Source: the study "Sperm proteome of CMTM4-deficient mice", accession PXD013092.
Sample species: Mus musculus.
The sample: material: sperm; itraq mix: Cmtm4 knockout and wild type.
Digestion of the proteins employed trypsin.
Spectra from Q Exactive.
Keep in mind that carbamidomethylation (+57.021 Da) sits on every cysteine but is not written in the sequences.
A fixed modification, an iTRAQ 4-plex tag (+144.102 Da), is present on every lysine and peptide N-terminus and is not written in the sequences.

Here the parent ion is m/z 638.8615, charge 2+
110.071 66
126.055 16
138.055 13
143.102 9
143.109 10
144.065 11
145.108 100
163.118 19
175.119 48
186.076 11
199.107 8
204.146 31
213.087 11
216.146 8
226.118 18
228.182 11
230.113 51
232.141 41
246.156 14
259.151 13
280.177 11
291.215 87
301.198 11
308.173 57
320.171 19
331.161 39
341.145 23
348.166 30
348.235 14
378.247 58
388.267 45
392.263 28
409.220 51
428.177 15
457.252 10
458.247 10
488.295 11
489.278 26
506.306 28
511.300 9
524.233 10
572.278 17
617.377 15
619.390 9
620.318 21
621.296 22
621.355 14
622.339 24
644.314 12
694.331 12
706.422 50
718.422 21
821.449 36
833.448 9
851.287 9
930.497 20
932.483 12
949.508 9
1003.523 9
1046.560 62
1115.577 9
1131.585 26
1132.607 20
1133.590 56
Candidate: NQAADQITK
Conf.: 0.75
Other candidates: SGPGSQLNTK, probability 0.10
Observed mass: 1275.708 Da
What each peak is, taking the likeliest candidate: cleaved tag at 145.11, b1 at 259.15, y1 at 291.22, y2 at 392.26, b3 at 458.25, b5 at 644.31